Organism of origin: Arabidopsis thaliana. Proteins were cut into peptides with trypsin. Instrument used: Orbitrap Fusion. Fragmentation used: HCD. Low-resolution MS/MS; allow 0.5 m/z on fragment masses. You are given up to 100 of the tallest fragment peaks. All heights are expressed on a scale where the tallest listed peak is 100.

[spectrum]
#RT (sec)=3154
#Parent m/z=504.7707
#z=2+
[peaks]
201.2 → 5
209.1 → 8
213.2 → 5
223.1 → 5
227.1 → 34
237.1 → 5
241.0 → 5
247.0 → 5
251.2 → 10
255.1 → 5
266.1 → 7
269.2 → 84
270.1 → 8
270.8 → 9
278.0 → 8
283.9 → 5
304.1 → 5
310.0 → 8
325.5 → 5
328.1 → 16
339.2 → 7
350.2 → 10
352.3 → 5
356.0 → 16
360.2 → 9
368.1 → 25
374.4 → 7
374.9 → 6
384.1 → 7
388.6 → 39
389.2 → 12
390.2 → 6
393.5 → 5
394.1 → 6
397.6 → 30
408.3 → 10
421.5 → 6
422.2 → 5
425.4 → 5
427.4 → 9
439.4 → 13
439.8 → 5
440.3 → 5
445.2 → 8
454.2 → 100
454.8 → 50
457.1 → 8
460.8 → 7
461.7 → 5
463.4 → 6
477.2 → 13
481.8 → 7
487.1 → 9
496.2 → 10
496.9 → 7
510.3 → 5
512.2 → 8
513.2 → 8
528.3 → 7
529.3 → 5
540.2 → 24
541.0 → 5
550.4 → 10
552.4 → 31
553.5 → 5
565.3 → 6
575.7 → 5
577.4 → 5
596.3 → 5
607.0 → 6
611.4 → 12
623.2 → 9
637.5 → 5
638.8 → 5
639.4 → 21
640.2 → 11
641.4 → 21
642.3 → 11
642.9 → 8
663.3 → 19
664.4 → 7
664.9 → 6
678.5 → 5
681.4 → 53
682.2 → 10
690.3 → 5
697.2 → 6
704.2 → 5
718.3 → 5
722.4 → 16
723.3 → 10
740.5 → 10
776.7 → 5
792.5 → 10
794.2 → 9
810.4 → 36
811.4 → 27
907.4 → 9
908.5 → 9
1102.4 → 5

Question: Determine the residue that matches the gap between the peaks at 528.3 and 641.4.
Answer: The peaks are 113.1 apart, matching leucine or isoleucine (L/I) with residue mass 113.1.

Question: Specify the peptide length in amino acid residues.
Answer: Length: 9 residues.

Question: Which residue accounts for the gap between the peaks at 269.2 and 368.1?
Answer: The step is 98.9; valine (V) has residue mass 99.1 and matches it.

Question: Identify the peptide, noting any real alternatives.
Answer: TPEEALVHI
How sure: confident, 99%

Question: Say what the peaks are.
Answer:
251.2,y2-H2O
269.2,y2
328.1,b3
350.2,y3-H2O
368.1,y3
454.2,y8++
528.3,b5
552.4,y5
553.5,y5 isotope
623.2,b6-H2O
641.4,b6
642.3,b6 isotope
681.4,y6
682.2,y6 isotope
722.4,b7-H2O
792.5,y7-H2O
810.4,y7
907.4,y8